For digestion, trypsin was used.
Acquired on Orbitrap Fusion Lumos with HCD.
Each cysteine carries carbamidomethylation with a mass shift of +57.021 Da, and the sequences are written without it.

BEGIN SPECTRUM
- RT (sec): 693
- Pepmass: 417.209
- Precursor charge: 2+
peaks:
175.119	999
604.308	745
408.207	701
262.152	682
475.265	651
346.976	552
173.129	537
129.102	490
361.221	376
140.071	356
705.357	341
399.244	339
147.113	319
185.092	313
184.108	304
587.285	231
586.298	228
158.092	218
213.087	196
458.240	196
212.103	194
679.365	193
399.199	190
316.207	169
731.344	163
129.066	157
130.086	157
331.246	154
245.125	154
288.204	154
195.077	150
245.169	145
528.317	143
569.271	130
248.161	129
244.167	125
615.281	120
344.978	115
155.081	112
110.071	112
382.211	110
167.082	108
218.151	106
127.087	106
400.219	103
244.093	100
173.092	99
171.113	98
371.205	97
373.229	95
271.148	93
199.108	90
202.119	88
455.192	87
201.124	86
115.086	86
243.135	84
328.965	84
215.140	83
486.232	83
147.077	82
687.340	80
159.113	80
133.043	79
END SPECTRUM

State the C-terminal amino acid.
R, that is, arginine.

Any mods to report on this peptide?
Nope.

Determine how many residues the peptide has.
A total of 7 residues.

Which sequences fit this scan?
- QTENVSR (99%)

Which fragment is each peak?
158.09 y1-NH3+; 175.12 y1+; 202.12 a2+; 212.10 b2-H2O+; 213.09 b2-NH3+; 244.09 internal EN; 245.13 y2-NH3+; 262.15 y2+; 361.22 y3+; 408.21 parent-H2O++; 455.19 b4-H2O+; 458.24 y4-NH3+; 475.27 y4+; 586.30 y5-H2O+; 587.29 y5-NH3+; 604.31 y5+; 687.34 y6-H2O+; 705.36 y6+

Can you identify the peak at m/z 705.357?
Peak m/z 705.357 -> y6+: the last 6 residues (TENVSR), charge 1+.

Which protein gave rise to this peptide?
Microtubule-associated protein 1S (MAP1S, Q66K74), residues 855 to 861.

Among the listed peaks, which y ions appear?
y1, y2, y3, y4, y5 and y6.

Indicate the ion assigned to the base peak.
What appears at m/z 175.119 is y1+, namely the last residue (R), charge 1+.